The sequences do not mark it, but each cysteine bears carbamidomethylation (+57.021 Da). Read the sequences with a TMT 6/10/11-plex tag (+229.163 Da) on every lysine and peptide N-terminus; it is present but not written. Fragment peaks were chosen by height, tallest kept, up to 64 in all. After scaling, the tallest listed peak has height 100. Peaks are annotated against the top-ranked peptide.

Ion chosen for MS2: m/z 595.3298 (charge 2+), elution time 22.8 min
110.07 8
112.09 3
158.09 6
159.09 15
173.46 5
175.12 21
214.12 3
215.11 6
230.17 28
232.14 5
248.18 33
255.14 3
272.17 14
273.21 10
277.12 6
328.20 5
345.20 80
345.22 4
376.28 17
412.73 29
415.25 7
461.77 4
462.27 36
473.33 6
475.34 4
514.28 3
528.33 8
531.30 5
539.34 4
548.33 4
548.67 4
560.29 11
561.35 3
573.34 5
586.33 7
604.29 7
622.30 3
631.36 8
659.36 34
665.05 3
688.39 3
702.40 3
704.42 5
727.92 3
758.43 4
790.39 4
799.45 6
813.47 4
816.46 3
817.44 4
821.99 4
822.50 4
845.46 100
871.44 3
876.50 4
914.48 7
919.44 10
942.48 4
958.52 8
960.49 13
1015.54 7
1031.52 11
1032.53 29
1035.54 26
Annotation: y1 +R at 175.12; y2 +G at 232.14; y3 +L at 345.22; y4 +W at 531.30; y6 +QV at 758.43; y7 +S at 845.46; b1 +N(+0.98) at 345.20; b3 +SQ at 560.29; b4 +V at 659.36; b6 +WL at 958.52; b7 +G at 1015.54; y1-NH3 at 158.09; y2-NH3 at 215.11; y3-NH3 at 328.20; y4-NH3 at 514.28; a4 at 631.36; p-H2O++ at 586.33; imm. R-NH3 at 112.09; imm. W at 159.09; intact tag at 230.17
Potential peptides: {"N(+0.98)SQVWLGR": "confident, 99%"}
Formula: C50[13C]4H85N14[15N]O15; Calculated mass: 1188.6454 Da; Error: -0.3 ppm; Share of listed intensity explained: 49%; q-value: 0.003; Protein's organism: Homo sapiens; Stretches of unproven order: none

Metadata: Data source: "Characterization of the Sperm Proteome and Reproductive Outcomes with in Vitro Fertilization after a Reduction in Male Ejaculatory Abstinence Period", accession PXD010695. Sampled organism(s): Homo sapiens. Recorded for this sample: material: sperm from semen; clinical group: normal. Digestion enzyme: trypsin. Instrument: Orbitrap Fusion; fragmentation: HCD.